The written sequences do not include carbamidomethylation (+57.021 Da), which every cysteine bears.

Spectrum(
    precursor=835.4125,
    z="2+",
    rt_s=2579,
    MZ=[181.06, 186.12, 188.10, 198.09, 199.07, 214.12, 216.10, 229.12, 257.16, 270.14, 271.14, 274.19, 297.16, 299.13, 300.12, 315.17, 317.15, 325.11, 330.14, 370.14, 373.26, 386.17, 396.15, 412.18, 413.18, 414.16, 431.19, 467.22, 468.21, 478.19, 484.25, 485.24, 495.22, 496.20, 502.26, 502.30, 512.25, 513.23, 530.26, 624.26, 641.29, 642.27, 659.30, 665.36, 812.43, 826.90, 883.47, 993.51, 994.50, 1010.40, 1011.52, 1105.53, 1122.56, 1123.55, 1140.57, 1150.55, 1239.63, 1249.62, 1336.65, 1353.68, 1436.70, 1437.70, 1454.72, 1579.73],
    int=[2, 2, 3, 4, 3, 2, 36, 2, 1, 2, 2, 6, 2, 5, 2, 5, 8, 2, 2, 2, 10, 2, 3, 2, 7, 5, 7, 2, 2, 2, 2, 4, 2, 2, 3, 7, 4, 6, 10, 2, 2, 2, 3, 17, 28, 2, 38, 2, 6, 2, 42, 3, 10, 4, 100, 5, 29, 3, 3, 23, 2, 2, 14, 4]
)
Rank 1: TNTNVEQAFYEVVR
Certainty: 99%
Elemental formula: C73H112N20O25
Precursor mass error: -0.2 ppm
Share of listed intensity explained: 90%
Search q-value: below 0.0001
Taxon: Chaetomium thermophilum
Fragment annotation: 274.19 -> y2+ | 373.26 -> y3+ | 502.30 -> y4+ | 665.36 -> y5+ | 812.43 -> y6+ | 883.47 -> y7+ | 1011.52 -> y8+ | 1140.57 -> y9+ | 1239.63 -> y10+ | 1353.68 -> y11+ | 1454.72 -> y12+ | 216.10 -> b2+ | 317.15 -> b3+ | 431.19 -> b4+ | 530.26 -> b5+ | 659.30 -> b6+ | 257.16 -> y2-NH3+ | 993.51 -> y8-H2O+ | 994.50 -> y8-NH3+ | 1122.56 -> y9-H2O+ | 1123.55 -> y9-NH3+ | 1336.65 -> y11-NH3+ | 1436.70 -> y12-H2O+ | 1437.70 -> y12-NH3+ | 198.09 -> b2-H2O+ | 199.07 -> b2-NH3+ | 299.13 -> b3-H2O+ | 300.12 -> b3-NH3+ | 413.18 -> b4-H2O+ | 414.16 -> b4-NH3+ | 512.25 -> b5-H2O+ | 513.23 -> b5-NH3+ | 641.29 -> b6-H2O+ | 642.27 -> b6-NH3+ | 188.10 -> a2+ | 502.26 -> a5+ | 826.90 -> p-NH3++ | 186.12 -> internal-NV-CO | 214.12 -> internal-NV | 229.12 -> internal-VE | 297.16 -> internal-TNV-H2O | 315.17 -> internal-TNV | 330.14 -> internal-NTN

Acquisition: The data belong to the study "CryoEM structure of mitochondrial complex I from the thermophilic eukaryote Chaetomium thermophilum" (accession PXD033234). Sample species: Thermochaetoides thermophila. Sample conditions: material: purified mitochondrial complex I. The protease used was trypsin. Instrument: Orbitrap Fusion Lumos (fragmentation by HCD).